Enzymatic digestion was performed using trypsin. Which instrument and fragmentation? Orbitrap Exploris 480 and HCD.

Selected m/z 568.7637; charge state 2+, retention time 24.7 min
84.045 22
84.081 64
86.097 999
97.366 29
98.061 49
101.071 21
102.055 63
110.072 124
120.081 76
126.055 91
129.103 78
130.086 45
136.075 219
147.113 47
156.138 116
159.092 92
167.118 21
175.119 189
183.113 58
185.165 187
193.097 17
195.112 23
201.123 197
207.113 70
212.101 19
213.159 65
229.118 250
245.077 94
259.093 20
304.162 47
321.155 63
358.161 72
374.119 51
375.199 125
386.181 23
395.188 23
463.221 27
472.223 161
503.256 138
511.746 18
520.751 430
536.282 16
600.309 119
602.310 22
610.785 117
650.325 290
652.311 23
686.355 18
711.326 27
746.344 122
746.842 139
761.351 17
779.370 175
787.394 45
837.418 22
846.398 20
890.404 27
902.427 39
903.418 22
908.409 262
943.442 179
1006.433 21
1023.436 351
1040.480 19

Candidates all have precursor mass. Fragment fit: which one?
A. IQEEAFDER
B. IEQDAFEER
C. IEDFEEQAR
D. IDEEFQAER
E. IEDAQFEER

Answer: D
Counting the matched b and y ions gives 3 for A, 3 for B, 5 for C, 10 for D and 5 for E.

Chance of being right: 99%
Ions assigned: y1 175.119; y2 304.162; y3 375.199; y4 503.256; y5 650.325; y6 779.370; y7 908.409; y8 1023.436; b2 229.118; b3 358.161; y6-18 761.351; y7-18 890.404; a2 201.123; internal DE 245.077; internal EE 259.093; internal DEE 374.119; immonium E-18 84.045; immonium L/I 86.097; immonium Q 101.071; immonium E 102.055; immonium F 120.081